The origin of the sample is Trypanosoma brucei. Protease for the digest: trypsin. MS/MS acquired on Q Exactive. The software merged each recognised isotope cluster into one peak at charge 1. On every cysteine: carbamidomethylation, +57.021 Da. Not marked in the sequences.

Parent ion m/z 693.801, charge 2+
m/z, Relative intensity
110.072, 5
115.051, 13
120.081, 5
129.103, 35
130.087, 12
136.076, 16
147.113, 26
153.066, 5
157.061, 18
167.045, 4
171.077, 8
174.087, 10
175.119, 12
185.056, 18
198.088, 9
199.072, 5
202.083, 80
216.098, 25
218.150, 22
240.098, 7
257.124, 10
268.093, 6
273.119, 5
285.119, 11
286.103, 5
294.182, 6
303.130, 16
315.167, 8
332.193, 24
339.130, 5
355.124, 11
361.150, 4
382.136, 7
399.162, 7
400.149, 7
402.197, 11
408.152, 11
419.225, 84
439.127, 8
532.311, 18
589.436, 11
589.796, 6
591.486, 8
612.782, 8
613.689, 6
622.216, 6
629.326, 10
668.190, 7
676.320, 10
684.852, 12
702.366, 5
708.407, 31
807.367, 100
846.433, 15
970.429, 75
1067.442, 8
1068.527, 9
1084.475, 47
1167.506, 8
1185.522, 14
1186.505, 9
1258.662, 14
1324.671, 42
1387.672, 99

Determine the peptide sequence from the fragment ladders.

The neutral mass calculated from the precursor m/z 693.801 and charge 2+ is 1385.587 Da.

y series read C-terminus first; origin at water plus a proton (19.018):
y1 147.113: +128.095 = K
y2 218.150: +71.037 = A
y3 332.193: +114.043 = N
y4 419.225: +87.032 = S
y5 532.311: +113.086 = L/I
y7 807.367: +275.056 = a gap (could be C(+57.02) + D, in either order)
y8 970.429: +163.062 = Y
y9 1084.475: +114.046 = N
y10 1185.522: +101.047 = T
Difference between MH+ and the last y ion: 201.07 = a gap (could be N + S, in either order)

Stepping through the b ions from the N-terminus, beginning from a proton (1.007):
b2 202.083: +201.076 = a gap (could be N + S, in either order)
b3 303.130: +101.047 = T

These singly charged ions give only part of the sequence: [201.076 Da]TNY[275.056 Da]LSNAK. Each L may be isoleucine.

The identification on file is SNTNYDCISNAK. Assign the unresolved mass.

- SN: calculated 201.075, observed 201.076
- DC[+57.0215]: calculated 275.058, observed 275.056
Its calculated mass is 1385.588 Da, and the precursor gives 1385.587.

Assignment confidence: very strong
Marked peaks: y1-H2O (129.103), y1-NH3 (130.087), immonium Y (136.076), y1 (147.113), a2 (174.087), b2-NH3 (185.056), int NT-H2O (198.088), b2 (202.083), int NT (216.098), y2 (218.150), int SNA (273.119), b3-H2O (285.119), b3-NH3 (286.103), b3 (303.130), y3-NH3 (315.167), y3 (332.193), b4-H2O (399.162), b4-NH3 (400.149), y4-NH3 (402.197), y4 (419.225), int YDC (439.127), y5 (532.311), y7 (807.367), y8 (970.429), y9-NH3 (1067.442), y9 (1084.475), y10-H2O (1167.506), y10 (1185.522)